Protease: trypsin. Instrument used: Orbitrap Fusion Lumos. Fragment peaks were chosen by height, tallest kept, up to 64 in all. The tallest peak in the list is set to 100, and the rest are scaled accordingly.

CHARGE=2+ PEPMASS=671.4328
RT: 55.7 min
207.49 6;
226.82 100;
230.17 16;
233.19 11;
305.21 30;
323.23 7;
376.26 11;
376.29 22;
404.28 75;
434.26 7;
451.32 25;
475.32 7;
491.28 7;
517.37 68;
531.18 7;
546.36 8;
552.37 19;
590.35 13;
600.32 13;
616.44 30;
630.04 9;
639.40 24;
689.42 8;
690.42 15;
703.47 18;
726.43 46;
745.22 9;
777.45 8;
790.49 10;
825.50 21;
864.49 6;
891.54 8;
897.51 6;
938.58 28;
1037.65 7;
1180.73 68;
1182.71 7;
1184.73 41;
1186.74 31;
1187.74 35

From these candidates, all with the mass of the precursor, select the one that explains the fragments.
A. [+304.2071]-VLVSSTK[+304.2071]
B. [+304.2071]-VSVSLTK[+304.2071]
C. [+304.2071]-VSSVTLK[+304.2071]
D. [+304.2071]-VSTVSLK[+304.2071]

A = [+304.2071]-VLVSSTK[+304.2071].

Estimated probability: 0.99
Peak assignments: y1 at 451.32 | y2 at 552.37 | y3 at 639.40 | y4 at 726.43 | y5 at 825.50 | y6 at 938.58 | b1 at 404.28 | b2 at 517.37 | b3 at 616.44 | b4 at 703.47 | b5 at 790.49 | b6 at 891.54 | a1 at 376.29 | whole tag at 305.21